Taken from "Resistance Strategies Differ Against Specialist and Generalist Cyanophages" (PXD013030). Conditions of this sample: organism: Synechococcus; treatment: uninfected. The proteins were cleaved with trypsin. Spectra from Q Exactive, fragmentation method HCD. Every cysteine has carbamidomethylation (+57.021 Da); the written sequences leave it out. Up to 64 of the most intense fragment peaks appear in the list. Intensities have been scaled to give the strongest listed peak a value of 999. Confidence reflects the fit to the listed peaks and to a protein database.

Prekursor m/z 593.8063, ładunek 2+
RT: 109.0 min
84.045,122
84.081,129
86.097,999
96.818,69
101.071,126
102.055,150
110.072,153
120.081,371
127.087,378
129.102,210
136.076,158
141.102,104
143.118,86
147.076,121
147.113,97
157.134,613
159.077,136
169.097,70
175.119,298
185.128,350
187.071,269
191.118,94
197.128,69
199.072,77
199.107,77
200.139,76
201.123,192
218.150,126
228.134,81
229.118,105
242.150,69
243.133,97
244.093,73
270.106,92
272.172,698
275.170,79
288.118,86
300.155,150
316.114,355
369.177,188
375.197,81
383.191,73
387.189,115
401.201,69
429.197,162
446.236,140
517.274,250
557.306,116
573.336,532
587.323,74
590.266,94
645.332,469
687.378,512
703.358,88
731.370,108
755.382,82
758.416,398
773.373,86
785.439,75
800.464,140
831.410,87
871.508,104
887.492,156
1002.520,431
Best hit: ADELLQAAAQ[Deamidated]R (prob. 0.98)
Formula: C49H83N15O19 | Calculated monoisotopic mass: 1185.5990 Da | Share of listed intensity explained: 34%
Fragment annotation:
84.045,122 "immonium E-H2O"
84.081,129 "?"
86.097,999 "immonium L/I"
96.818,69 "?"
101.071,126 "immonium Q"
102.055,150 "immonium E"
110.072,153 "?"
120.081,371 "?"
127.087,378 "?"
129.102,210 "?"
136.076,158 "?"
141.102,104 "?"
143.118,86 "?"
147.076,121 "?"
147.113,97 "?"
157.134,613 "?"
159.077,136 "a2"
169.097,70 "?"
175.119,298 "y1"
185.128,350 "?"
187.071,269 "b2"
191.118,94 "?"
197.128,69 "?"
199.072,77 "?"
199.107,77 "?"
200.139,76 "?"
201.123,192 "?"
218.150,126 "?"
228.134,81 "?"
229.118,105 "?"
242.150,69 "?"
243.133,97 "?"
244.093,73 "?"
270.106,92 "?"
272.172,698 "?"
275.170,79 "?"
288.118,86 "a3"
300.155,150 "?"
316.114,355 "b3"
369.177,188 "?"
375.197,81 "y3"
383.191,73 "?"
387.189,115 "?"
401.201,69 "a4"
429.197,162 "b4"
446.236,140 "y4"
517.274,250 "y5"
557.306,116 "?"
573.336,532 "?"
587.323,74 "?"
590.266,94 "?"
645.332,469 "y6"
687.378,512 "?"
703.358,88 "?"
731.370,108 "?"
755.382,82 "?"
758.416,398 "y7"
773.373,86 "?"
785.439,75 "?"
800.464,140 "?"
831.410,87 "?"
871.508,104 "y8"
887.492,156 "?"
1002.520,431 "?"